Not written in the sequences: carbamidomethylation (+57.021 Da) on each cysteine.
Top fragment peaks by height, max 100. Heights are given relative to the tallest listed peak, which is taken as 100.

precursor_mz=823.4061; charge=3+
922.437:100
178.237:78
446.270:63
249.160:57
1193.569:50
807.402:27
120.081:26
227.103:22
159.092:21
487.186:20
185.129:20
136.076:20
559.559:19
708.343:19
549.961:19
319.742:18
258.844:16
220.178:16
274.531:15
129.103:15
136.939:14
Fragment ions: y8 = 922.437, y4 = 446.270, a2 = 249.160, y11 = 1193.569, y7 = 807.402, internal PE = 227.103, internal PEEM = 487.186, internal AI = 185.129, imm(Y) = 136.076, y6 = 708.343
Candidate sequences:
- IYPEEMIQTGISAIDVM(ox)N(deam)SIAR, probability 0.60
Neutral mass: 2467.196 Da

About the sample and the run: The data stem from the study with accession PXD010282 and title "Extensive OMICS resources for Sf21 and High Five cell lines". The study covers Spodoptera frugiperda and Trichoplusia ni. Recorded for this sample: strain: High Five; material: cells; extract: tryptic peptides, high pH reversed-phase prefractionated; method: MaxQuant Andromeda peak list, HCD FTMS. Peptides were generated by digestion with trypsin. The software merged each recognised isotope cluster into one peak at charge 1.